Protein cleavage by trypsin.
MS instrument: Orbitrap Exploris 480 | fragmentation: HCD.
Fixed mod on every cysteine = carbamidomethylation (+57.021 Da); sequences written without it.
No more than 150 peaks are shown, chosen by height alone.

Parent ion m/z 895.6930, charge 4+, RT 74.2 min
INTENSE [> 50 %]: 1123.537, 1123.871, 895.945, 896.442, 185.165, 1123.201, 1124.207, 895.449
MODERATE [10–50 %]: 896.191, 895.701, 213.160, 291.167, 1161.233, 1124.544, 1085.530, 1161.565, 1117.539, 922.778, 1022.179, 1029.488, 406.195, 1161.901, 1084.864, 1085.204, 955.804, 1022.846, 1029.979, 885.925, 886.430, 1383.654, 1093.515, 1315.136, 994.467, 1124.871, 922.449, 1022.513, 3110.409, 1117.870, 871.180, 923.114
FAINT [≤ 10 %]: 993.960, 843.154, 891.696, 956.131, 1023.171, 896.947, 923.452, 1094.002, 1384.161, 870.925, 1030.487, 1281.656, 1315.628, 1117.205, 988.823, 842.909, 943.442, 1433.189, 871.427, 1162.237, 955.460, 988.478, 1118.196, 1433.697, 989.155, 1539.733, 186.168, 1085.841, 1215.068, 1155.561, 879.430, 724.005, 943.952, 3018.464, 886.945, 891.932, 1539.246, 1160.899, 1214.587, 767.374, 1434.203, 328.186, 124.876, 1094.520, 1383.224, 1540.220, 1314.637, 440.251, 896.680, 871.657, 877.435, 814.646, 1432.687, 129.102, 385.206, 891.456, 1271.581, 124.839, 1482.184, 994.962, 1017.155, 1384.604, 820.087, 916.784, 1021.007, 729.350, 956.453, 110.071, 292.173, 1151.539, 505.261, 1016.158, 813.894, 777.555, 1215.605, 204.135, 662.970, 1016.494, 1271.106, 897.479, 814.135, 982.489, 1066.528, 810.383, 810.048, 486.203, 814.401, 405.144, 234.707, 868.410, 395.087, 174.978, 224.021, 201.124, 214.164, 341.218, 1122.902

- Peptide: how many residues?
  33 amino acid residues.

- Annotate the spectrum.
  204.135	y2 +GK
291.167	y3 +S
406.195	y4 +N(deam)
505.261	y5 +V
879.430	y8 +CTI
885.925	y16++
943.442	y17++ +D
993.960	y18++ +T
662.970	y18+++
1029.488	y19++ +A
1093.515	y20++ +Q
729.350	y20+++
1214.587	y22++ +EL
810.048	y22+++
1271.106	y23++ +I
1314.637	y24++ +S
922.449	y25+++ +H
1432.687	y26++ +V
955.460	y26+++
988.478	y27+++ +V
1022.179	y28+++ +T
1084.864	y30+++ +GM
813.894	y30++++
1123.201	y31+++ +D
1160.899	y32+++ +L
870.925	y32++++
213.160	b2 +VL
328.186	b3 +D
385.206	b4 +G
1281.656	b12
129.102	y1-H2O
185.165	a2
201.124	int(TV)
405.144	int(DGMT)
110.071	H immonium
186.168	a2 isotope
214.164	b2 isotope
292.173	y3 isotope
810.383	y22+++ isotope
871.180	y32++++ isotope
871.427	y32++++ 2nd isotope
886.430	y16++ isotope
922.778	y25+++ isotope
923.114	y25+++ 2nd isotope
923.452	y25+++ 3rd isotope
943.952	y17++ isotope
994.467	y18++ isotope
994.962	y18++ 2nd isotope
1022.513	y28+++ isotope
1022.846	y28+++ 2nd isotope
1085.204	y30+++ isotope
1085.530	y30+++ 2nd isotope
1123.537	y31+++ isotope
1123.871	y31+++ 2nd isotope
1124.207	y31+++ 3rd isotope
1161.233	y32+++ isotope
1161.565	y32+++ 2nd isotope
1161.901	y32+++ 3rd isotope
1315.136	y24++ isotope
1315.628	y24++ 2nd isotope
1433.189	y26++ isotope
1433.697	y26++ 2nd isotope
1434.203	y26++ 3rd isotope

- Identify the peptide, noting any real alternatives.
  VLDGMTVVHSIELQATDGHDRPLTDCTIVN(deam)SGK - 0.99